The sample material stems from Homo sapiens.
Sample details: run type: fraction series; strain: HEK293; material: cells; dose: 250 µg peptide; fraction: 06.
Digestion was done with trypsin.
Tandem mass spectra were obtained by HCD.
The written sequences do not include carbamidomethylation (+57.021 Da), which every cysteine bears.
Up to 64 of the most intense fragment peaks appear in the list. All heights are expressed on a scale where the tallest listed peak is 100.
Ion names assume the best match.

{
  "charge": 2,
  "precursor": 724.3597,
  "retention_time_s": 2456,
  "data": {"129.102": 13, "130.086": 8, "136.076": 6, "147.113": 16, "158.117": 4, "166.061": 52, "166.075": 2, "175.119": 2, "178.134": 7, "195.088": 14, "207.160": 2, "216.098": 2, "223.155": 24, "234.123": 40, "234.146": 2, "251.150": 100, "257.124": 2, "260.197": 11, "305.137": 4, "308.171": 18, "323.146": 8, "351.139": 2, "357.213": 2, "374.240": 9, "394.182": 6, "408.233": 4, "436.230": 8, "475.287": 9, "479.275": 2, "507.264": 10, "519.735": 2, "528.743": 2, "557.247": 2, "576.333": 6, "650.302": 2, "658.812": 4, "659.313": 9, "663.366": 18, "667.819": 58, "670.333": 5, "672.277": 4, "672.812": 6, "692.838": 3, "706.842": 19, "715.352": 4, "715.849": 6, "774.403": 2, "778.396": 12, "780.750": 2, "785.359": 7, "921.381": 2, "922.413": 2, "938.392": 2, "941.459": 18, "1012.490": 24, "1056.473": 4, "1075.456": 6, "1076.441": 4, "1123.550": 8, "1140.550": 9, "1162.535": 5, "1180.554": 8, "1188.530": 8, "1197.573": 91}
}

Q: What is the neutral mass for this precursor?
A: That works out to 1446.705 Da: (m/z − 1.00728) × 2.

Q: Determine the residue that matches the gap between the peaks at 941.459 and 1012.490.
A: The spacing of 71.031 matches alanine (A), whose residue mass is 71.037.

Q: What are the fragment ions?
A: 147.11 (y1), 260.20 (y2), 374.24 (y3), 475.29 (y4), 576.33 (y5), 663.37 (y6), 778.40 (y7), 941.46 (y8), 1012.49 (y9), 1140.55 (y10), 1197.57 (y11), 667.82 (y12++), 251.15 (b2), 308.17 (b3), 436.23 (b4), 507.26 (b5), 670.33 (b6), 785.36 (b7), 1188.53 (b11), 129.10 (y1-H2O), 130.09 (y1-NH3), 357.21 (y3-NH3), 1180.55 (y11-NH3), 658.81 (y12-H2O++), 659.31 (y12-NH3++), 1056.47 (b10-H2O), 528.74 (b10-H2O++), 223.16 (a2), 408.23 (a4), 479.28 (a5), 715.35 (prec-H2O++), 715.85 (prec-NH3++), 195.09 (internal HG), 216.10 (internal TN), 257.12 (internal GQA), 323.15 (internal HGQ), 394.18 (internal HGQA), 136.08 (imm(Y))

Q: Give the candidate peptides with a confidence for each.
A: IHGQAYDSTTNLK [confident, 99%]